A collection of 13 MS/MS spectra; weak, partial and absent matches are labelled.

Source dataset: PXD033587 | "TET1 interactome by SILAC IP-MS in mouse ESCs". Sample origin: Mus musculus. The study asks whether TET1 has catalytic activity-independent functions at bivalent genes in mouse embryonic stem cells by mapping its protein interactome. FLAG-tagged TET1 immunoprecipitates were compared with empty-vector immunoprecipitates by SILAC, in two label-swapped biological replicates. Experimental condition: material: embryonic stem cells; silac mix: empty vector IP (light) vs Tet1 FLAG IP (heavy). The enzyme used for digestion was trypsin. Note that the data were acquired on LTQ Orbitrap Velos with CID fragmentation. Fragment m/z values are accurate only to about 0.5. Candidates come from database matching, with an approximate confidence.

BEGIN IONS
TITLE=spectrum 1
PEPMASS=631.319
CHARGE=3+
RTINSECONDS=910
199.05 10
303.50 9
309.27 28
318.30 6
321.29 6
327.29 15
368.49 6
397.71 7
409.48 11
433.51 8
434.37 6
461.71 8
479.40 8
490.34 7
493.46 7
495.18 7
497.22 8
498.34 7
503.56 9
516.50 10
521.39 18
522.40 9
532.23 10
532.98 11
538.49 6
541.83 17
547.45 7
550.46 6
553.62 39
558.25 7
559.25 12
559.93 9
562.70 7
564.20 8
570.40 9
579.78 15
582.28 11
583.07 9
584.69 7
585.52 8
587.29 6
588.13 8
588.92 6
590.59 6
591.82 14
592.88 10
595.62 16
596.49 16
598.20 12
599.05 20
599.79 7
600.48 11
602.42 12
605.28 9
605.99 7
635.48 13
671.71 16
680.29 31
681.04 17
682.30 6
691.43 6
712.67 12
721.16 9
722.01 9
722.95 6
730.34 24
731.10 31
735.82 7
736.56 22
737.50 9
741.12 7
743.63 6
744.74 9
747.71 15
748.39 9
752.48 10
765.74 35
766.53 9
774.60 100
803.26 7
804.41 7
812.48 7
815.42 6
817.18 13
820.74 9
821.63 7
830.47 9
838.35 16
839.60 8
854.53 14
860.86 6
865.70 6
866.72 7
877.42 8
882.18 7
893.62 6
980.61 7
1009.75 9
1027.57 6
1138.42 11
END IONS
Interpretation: ESQSTDQK[+8.0142]DETNSIK[+8.0142]R[+10.0083]
Conf.: secure, 99%
Other candidates: none
Share of listed intensity explained: 34%; Protein's organism: Mus musculus
Labelled peaks:
321.29,y2
521.39,y4
635.48,y5
736.56,y6
865.70,y7
433.51,y7^2+
980.61,y8
680.29,y11^2+
731.10,y12^2+
774.60,y13^2+
838.35,y14^2+
882.18,y15^2+
1027.57,b9
854.53,b15^2+
765.74,y13-H2O^2+
553.62,y14-H2O^3+
199.05,b2-H2O
327.29,b3-H2O
737.50,y6 iso1

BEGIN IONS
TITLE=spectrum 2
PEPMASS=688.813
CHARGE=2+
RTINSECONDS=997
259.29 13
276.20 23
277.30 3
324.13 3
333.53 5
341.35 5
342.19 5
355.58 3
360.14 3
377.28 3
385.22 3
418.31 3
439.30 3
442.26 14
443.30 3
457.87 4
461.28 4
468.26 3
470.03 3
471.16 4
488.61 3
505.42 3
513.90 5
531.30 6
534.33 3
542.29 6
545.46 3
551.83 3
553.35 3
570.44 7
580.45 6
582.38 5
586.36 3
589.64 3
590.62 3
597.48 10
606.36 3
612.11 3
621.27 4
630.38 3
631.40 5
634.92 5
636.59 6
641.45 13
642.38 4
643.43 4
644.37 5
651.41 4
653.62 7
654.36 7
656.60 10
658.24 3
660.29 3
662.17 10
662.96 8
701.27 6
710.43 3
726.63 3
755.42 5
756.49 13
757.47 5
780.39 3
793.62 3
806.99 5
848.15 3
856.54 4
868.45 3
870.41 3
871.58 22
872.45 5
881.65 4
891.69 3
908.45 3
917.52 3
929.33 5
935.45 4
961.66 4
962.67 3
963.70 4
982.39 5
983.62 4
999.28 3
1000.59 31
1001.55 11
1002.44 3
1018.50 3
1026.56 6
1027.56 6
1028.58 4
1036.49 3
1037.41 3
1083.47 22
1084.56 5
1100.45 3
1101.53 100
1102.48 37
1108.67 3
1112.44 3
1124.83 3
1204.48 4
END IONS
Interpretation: FQTEDDAQTGEK[+8.0142]
Conf.: secure, 99%
Other candidates: none
Share of listed intensity explained: 49%; Protein's organism: Mus musculus
Labelled peaks:
341.35,y3
442.26,y4
570.44,y5
641.45,y6
756.49,y7
871.58,y8
1000.59,y9
1101.53,y10
276.20,b2
377.28,b3
621.27,b5
935.45,b8
1036.49,b9
553.35,y5-NH3
259.29,b2-NH3
917.52,b8-H2O
1018.50,b9-H2O
443.30,y4 iso1
642.38,y6 iso1
757.47,y7 iso1
872.45,y8 iso1
1001.55,y9 iso1
1102.48,y10 iso1

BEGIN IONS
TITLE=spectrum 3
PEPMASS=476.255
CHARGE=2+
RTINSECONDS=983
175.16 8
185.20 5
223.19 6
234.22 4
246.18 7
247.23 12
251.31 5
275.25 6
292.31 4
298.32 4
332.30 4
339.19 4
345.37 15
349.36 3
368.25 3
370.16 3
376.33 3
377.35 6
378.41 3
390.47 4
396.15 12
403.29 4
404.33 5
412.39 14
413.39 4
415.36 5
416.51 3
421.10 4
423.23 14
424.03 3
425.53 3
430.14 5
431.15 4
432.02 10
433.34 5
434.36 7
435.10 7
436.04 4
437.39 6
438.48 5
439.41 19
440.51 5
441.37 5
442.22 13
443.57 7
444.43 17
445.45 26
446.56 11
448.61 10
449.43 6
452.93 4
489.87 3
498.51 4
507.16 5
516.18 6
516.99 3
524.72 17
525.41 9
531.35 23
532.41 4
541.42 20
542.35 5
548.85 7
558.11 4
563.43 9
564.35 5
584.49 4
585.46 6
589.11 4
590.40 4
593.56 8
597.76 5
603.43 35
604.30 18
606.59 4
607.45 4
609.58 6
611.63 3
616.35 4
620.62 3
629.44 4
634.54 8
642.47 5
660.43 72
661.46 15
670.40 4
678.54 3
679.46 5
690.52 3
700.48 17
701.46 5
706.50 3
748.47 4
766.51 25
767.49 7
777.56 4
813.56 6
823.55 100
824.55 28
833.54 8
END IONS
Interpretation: KYEE[+57.0215]VAR
Conf.: favoured, 75%
Other candidates: none
Labelled peaks:
175.16,y1
246.18,y2
345.37,y3
531.35,y4
660.43,y5
823.55,y6
412.39,y6^2+
292.31,b2
607.45,b4
706.50,b5
777.56,b6
642.47,y5-H2O
275.25,b2-NH3
404.33,b3-NH3
532.41,y4 iso1
661.46,y5 iso1
824.55,y6 iso1

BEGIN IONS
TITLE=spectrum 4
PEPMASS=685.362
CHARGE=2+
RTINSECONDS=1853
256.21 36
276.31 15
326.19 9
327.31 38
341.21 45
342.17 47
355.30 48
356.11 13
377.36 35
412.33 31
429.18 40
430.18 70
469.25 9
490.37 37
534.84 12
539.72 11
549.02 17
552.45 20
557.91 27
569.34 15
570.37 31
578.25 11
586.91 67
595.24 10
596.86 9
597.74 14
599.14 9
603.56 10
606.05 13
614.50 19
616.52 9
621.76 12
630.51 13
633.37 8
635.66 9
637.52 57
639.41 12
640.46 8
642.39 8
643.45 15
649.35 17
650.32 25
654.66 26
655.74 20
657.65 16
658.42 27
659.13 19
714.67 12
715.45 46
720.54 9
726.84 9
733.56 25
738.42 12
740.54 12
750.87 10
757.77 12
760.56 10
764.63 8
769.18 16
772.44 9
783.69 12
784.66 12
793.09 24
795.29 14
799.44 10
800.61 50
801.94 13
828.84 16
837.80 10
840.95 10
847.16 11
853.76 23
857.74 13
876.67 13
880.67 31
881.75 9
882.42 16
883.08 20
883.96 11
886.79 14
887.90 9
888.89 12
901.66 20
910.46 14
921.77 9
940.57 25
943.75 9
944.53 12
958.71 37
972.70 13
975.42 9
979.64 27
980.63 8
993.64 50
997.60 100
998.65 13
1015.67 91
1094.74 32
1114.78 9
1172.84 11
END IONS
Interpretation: [+27.9949]-LNVGGTYFLTTR
Conf.: probable, 90%
Other candidates: none
Share of listed intensity explained: 38%; Protein's organism: Mus musculus
Labelled peaks:
276.31,y2
377.36,y3
490.37,y4
637.52,y5
800.61,y6
901.66,y7
958.71,y8
1015.67,y9
1114.78,y10
557.91,y10^2+
256.21,b2
355.30,b3
412.33,b4
469.25,b5
570.37,b6
733.56,b7
880.67,b8
993.64,b9
1094.74,b10
552.45,b6-H2O
715.45,b7-H2O
327.31,a3
356.11,b3 iso1
881.75,b8 iso1

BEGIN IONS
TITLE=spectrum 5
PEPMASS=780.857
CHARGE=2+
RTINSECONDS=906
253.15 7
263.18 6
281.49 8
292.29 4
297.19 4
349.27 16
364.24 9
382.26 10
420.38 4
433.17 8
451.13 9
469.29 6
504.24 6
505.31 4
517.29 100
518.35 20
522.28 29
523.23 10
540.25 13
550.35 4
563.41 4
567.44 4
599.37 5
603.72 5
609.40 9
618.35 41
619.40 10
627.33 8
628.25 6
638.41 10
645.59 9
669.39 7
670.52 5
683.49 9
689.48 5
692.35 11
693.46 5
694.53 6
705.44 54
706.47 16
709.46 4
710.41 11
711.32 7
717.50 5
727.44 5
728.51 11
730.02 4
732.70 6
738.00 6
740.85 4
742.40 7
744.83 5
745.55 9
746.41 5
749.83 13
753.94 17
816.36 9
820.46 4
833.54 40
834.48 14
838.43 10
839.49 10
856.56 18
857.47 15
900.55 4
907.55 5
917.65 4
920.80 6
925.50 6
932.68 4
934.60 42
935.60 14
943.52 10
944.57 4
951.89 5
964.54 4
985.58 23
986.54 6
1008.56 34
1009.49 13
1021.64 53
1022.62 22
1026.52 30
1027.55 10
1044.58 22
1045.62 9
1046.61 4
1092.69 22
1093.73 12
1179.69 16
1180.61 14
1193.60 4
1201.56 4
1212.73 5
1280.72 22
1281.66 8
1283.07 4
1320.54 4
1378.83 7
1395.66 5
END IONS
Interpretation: [+27.9949]-HDTSASTQSTPASSR
Conf.: probable, 85%
Other candidates: none
Share of listed intensity explained: 66%; Protein's organism: Mus musculus
Labelled peaks:
349.27,y3
420.38,y4
517.29,y5
618.35,y6
705.44,y7
833.54,y8
934.60,y9
1021.64,y10
1092.69,y11
1179.69,y12
1280.72,y13
1395.66,y14
382.26,b3
469.29,b4
540.25,b5
627.33,b6
728.51,b7
856.56,b8
943.52,b9
1044.58,b10
1212.73,b12
1378.83,y14-NH3
263.18,b2-H2O
364.24,b3-H2O
522.28,b5-H2O
609.40,b6-H2O
710.41,b7-H2O
838.43,b8-H2O
925.50,b9-H2O
1026.52,b10-H2O
253.15,a2
599.37,a6
518.35,y5 iso1
523.23,b5-H2O iso1
619.40,y6 iso1
706.47,y7 iso1
711.32,b7-H2O iso1
834.48,y8 iso1
935.60,y9 iso1
944.57,b9 iso1
1022.62,y10 iso1
1045.62,b10 iso1
1093.73,y11 iso1
1180.61,y12 iso1

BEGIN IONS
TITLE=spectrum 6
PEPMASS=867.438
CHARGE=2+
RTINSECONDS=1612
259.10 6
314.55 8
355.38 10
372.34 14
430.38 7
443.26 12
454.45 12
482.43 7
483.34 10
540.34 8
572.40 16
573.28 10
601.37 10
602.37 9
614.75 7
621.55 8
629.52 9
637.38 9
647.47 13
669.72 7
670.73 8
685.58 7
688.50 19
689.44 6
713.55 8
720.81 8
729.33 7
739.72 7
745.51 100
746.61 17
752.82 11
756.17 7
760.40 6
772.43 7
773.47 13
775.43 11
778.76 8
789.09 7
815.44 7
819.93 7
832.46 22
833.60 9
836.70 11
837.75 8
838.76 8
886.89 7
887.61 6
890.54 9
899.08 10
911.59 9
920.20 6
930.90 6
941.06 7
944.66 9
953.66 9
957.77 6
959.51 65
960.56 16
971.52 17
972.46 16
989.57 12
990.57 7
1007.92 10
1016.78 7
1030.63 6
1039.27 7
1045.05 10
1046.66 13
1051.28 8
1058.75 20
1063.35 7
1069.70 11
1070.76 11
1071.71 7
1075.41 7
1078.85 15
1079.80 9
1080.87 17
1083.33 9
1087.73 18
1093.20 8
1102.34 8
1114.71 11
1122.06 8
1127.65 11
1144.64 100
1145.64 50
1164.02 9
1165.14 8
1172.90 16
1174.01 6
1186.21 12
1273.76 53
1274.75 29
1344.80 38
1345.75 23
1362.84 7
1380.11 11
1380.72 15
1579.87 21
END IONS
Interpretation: EFLAEGQDVGSFVAEK[+8.0142]
Conf.: secure, 99%
Other candidates: none
Share of listed intensity explained: 56%; Protein's organism: Mus musculus
Labelled peaks:
355.38,y3
454.45,y4
601.37,y5
688.50,y6
745.51,y7
959.51,y9
1087.73,y10
1144.64,y11
1273.76,y12
637.38,y12^2+
1344.80,y13
647.47,b6
775.43,b7
890.54,b8
989.57,b9
1046.66,b10
1579.87,b15
1069.70,y10-H2O
1127.65,y11-NH3
259.10,b2-H2O
372.34,b3-H2O
443.26,b4-H2O
572.40,b5-H2O
629.52,b6-H2O
971.52,b9-H2O
1362.84,b13-NH3
689.44,y6 iso1
746.61,y7 iso1
960.56,y9 iso1
990.57,b9 iso1
1145.64,y11 iso1
1274.75,y12 iso1
1345.75,y13 iso1

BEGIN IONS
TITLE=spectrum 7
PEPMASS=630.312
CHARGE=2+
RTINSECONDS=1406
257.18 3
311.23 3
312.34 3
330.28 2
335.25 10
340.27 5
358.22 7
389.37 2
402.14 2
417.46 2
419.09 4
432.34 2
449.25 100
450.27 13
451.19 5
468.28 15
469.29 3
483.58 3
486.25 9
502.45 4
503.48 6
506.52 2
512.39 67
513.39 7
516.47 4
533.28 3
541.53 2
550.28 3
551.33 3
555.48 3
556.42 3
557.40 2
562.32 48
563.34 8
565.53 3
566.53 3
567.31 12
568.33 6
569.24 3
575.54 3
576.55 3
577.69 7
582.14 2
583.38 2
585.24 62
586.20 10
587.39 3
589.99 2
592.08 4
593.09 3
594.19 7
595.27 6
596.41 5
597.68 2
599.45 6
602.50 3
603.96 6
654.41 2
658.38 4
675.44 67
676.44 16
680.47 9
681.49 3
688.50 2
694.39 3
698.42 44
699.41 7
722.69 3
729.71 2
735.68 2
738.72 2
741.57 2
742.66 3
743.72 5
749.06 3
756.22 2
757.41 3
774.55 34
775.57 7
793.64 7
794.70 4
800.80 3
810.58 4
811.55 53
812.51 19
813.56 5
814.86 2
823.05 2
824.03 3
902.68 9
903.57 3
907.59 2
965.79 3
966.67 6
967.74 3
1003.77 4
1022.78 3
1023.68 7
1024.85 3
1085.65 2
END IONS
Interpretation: [+27.9949]-NNTQVLINC[+57.0215]R
Conf.: probable, 90%
Other candidates: none
Share of listed intensity explained: 65%; Protein's organism: Mus musculus
Labelled peaks:
335.25,y2
449.25,y3
562.32,y4
675.44,y5
774.55,y6
902.68,y7
257.18,b2
358.22,b3
486.25,b4
585.24,b5
698.42,b6
811.55,b7
1085.65,b9
658.38,y5-NH3
340.27,b3-H2O
468.28,b4-H2O
567.31,b5-H2O
680.47,b6-H2O
907.59,b8-H2O
330.28,a3
450.27,y3 iso1
563.34,y4 iso1
586.20,b5 iso1
676.44,y5 iso1
699.41,b6 iso1
775.57,y6 iso1
812.51,b7 iso1
903.57,y7 iso1

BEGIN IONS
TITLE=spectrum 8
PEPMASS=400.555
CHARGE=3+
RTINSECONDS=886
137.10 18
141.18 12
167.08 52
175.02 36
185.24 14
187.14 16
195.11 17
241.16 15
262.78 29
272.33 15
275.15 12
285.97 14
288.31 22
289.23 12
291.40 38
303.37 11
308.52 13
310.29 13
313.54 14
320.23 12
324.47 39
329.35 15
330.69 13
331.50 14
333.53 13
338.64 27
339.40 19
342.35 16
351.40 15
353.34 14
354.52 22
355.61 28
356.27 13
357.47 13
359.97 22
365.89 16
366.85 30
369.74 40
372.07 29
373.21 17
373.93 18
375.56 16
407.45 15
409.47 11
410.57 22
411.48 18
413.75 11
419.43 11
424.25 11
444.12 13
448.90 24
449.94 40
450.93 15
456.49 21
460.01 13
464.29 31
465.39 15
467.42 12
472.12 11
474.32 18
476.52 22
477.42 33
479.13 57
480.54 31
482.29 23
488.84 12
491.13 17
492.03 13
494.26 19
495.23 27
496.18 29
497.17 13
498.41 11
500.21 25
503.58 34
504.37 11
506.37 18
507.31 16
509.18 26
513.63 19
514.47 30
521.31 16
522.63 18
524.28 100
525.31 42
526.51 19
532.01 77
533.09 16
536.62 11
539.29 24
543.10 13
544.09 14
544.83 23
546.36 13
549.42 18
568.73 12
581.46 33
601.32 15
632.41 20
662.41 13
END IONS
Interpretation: HGSVTH[+57.0215]HVLR
Conf.: favoured, 65%
Other candidates: none
Labelled peaks:
175.02,y1
288.31,y2
524.28,y4
460.01,y7^2+
503.58,y8^2+
532.01,y9^2+
195.11,b2
482.29,b5
167.08,a2
525.31,y4 iso1

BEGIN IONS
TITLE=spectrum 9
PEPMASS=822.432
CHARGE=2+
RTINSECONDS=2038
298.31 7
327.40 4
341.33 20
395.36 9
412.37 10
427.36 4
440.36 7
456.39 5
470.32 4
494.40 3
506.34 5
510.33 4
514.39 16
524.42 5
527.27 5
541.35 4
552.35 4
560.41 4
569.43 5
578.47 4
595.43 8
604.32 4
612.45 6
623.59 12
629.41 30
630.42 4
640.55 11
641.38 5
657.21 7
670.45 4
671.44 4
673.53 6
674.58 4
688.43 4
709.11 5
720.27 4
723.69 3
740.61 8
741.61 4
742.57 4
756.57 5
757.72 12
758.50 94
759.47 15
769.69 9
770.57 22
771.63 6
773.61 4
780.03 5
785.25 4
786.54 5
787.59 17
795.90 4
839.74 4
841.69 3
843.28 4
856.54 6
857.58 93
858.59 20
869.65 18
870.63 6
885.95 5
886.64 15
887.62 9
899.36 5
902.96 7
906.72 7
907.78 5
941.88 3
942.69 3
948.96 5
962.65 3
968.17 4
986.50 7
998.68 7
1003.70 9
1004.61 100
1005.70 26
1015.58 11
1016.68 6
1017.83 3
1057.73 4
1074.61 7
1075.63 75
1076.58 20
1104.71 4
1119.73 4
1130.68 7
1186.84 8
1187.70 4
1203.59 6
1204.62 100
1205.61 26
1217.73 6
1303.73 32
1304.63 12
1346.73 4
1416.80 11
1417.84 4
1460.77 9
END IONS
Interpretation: LNLVEAFVEDSELR[+10.0083]
Conf.: secure, 99%
Other candidates: none
Share of listed intensity explained: 74%; Protein's organism: Mus musculus
Labelled peaks:
298.31,y2
427.36,y3
514.39,y4
629.41,y5
758.50,y6
857.58,y7
1004.61,y8
1075.63,y9
1204.62,y10
1303.73,y11
1416.80,y12
341.33,b3
440.36,b4
569.43,b5
640.55,b6
787.59,b7
886.64,b8
1015.58,b9
1130.68,b10
1217.73,b11
1346.73,b12
986.50,y8-H2O
552.35,b5-NH3
770.57,b7-NH3
869.65,b8-NH3
998.68,b9-NH3
412.37,a4
541.35,a5
630.42,y5 iso1
641.38,b6 iso1
759.47,y6 iso1
771.63,b7-NH3 iso1
858.59,y7 iso1
870.63,b8-NH3 iso1
887.62,b8 iso1
1005.70,y8 iso1
1016.68,b9 iso1
1076.58,y9 iso1
1205.61,y10 iso1
1304.63,y11 iso1
1417.84,y12 iso1

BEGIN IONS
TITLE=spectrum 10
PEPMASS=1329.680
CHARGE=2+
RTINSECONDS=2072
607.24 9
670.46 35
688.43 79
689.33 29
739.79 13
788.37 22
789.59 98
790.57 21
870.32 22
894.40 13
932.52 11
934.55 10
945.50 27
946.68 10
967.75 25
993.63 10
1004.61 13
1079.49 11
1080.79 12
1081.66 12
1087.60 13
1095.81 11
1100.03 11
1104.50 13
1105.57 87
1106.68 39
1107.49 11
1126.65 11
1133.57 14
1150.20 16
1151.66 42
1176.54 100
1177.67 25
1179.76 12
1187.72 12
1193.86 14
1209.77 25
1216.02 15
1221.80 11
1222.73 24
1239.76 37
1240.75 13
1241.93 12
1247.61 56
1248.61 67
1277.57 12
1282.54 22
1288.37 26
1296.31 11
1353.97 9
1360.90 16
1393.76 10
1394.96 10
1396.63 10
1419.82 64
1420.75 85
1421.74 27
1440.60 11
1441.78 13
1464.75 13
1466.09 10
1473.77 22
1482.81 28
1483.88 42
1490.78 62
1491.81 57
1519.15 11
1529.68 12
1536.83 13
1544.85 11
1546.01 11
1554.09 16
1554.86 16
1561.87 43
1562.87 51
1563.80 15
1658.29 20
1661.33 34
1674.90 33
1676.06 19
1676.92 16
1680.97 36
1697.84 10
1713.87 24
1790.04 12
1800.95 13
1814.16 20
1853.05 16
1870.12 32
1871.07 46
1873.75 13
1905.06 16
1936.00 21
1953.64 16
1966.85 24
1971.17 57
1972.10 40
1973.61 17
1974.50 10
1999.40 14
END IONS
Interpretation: NILSNVDDILAATAAAC[+57.0215]GVTPSDFSK[+8.0142]
Conf.: probable, 90%
Other candidates: none
Share of listed intensity explained: 53%; Protein's organism: Mus musculus
Labelled peaks:
688.43,y6
789.59,y7
945.50,y9
1105.57,y10
1176.54,y11
1247.61,y12
1419.82,y14
1490.78,y15
1561.87,y16
1674.90,y17
1239.76,b12
1482.81,b15
1554.09,b16
1713.87,b17
1870.12,b19
1971.17,b20
1087.60,y10-H2O
1473.77,y15-NH3
1544.85,y16-NH3
1080.79,b10-NH3
1151.66,b11-NH3
1221.80,b12-H2O
1222.73,b12-NH3
1393.76,b14-H2O
1536.83,b16-NH3
1853.05,b19-NH3
689.33,y6 iso1
790.57,y7 iso1
946.68,y9 iso1
1106.68,y10 iso1
1177.67,y11 iso1
1240.75,b12 iso1
1491.81,y15 iso1
1546.01,y16-NH3 iso1
1562.87,y16 iso1
1676.06,y17 iso1
1972.10,b20 iso1

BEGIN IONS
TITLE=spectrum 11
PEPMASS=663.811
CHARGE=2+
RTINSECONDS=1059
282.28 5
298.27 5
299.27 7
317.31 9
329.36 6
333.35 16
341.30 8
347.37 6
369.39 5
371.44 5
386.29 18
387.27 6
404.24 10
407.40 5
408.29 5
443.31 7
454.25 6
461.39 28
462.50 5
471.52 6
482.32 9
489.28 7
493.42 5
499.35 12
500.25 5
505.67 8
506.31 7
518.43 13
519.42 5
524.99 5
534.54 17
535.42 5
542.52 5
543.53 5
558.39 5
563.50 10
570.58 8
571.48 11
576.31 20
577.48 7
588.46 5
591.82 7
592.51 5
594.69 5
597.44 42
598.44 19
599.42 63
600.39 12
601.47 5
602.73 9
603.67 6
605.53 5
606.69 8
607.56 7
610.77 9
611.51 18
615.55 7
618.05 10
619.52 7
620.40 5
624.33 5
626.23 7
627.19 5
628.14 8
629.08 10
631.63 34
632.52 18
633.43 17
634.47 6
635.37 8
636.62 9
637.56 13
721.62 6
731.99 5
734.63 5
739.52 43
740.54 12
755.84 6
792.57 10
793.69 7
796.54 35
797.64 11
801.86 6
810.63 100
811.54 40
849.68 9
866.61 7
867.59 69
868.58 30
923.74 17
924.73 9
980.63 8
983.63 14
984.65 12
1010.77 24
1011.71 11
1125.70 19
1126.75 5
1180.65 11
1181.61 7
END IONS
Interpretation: [+57.0215]-GSDSIAYDKGEK
Conf.: uncertain, 45%
Other candidates: GSD[+57.0215]SIAYDKGEK, outside chance, 20%
The site of the modification is ambiguous.
Labelled peaks for the first candidate:
333.35,y3
461.39,y4
576.31,y5
739.52,y6
810.63,y7
923.74,y8
1010.77,y9
1125.70,y10
563.50,y10^2+
317.31,b3
404.24,b4
588.46,b6
866.61,b8
1180.65,b11
443.31,y4-H2O
558.39,y5-H2O
792.57,y7-H2O
299.27,b3-H2O
386.29,b4-H2O
499.35,b5-H2O
387.27,b4-H2O iso1
500.25,b5-H2O iso1
577.48,y5 iso1
740.54,y6 iso1
811.54,y7 iso1
924.73,y8 iso1
1011.71,y9 iso1
1126.75,y10 iso1
1181.61,b11 iso1

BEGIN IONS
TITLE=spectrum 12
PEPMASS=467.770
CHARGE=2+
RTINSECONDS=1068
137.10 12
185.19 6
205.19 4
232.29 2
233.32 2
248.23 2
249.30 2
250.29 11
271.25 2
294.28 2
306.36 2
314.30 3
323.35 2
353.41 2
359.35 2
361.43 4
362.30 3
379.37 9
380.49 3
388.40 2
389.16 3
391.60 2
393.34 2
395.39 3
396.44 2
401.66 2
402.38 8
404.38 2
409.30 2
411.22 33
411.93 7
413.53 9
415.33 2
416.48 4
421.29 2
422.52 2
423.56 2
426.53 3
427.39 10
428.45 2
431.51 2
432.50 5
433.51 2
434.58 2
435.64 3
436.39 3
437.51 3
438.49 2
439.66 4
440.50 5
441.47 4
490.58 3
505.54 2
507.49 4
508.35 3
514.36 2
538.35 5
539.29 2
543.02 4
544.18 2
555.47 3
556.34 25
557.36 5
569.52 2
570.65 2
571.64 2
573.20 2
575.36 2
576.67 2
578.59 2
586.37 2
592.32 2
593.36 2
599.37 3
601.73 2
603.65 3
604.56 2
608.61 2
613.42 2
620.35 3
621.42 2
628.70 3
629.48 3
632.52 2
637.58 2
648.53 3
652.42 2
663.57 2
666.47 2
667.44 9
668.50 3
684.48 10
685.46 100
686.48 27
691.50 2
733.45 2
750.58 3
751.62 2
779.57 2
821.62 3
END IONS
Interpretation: LK[+8.0142]EEIER[+10.0083]
Conf.: secure, 99%
Other candidates: none
Share of listed intensity explained: 53%; Protein's organism: Mus musculus
Labelled peaks:
185.19,y1
314.30,y2
427.39,y3
556.34,y4
685.46,y5
821.62,y6
411.22,y6^2+
250.29,b2
379.37,b3
750.58,b6
538.35,y4-H2O
667.44,y5-H2O
380.49,b3 iso1
428.45,y3 iso1
539.29,y4-H2O iso1
557.36,y4 iso1
686.48,y5 iso1

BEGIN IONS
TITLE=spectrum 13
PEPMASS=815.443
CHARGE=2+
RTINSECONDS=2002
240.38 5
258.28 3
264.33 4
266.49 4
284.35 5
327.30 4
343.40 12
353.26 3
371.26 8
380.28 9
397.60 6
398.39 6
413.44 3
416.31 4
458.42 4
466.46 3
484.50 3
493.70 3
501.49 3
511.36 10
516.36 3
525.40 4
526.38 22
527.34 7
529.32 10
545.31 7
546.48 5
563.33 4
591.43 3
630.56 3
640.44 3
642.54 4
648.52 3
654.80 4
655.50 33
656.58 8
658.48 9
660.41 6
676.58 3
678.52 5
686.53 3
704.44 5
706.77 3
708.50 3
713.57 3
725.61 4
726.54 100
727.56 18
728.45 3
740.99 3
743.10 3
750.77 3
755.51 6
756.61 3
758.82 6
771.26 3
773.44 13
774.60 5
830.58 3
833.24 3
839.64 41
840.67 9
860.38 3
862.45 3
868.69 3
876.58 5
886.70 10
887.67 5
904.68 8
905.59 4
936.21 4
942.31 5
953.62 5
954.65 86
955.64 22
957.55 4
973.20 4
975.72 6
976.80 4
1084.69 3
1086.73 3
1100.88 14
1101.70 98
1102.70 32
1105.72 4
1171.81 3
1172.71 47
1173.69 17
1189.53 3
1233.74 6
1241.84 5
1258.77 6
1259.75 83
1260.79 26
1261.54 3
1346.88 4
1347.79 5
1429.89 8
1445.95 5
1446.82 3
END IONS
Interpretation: LSGLSAFDIAEELVR[+10.0083]
Conf.: secure, 99%
Other candidates: none
Share of listed intensity explained: 80%; Protein's organism: Mus musculus
Labelled peaks:
284.35,y2
526.38,y4
655.50,y5
726.54,y6
839.64,y7
954.65,y8
1101.70,y9
1172.71,y10
1259.75,y11
1429.89,y13
258.28,b3
371.26,b4
458.42,b5
529.32,b6
676.58,b7
904.68,b9
975.72,b10
1233.74,b12
1346.88,b13
1445.95,b14
380.28,y3-NH3
708.50,y6-H2O
1084.69,y9-NH3
1241.84,y11-H2O
353.26,b4-H2O
511.36,b6-H2O
658.48,b7-H2O
773.44,b8-H2O
886.70,b9-H2O
957.55,b10-H2O
1086.73,b11-H2O
343.40,a4
501.49,a6
648.52,a7
876.58,a9
527.34,y4 iso1
656.58,y5 iso1
727.56,y6 iso1
774.60,b8-H2O iso1
840.67,y7 iso1
887.67,b9-H2O iso1
905.59,b9 iso1
955.64,y8 iso1
976.80,b10 iso1
1102.70,y9 iso1
1173.69,y10 iso1
1260.79,y11 iso1
1446.82,b14 iso1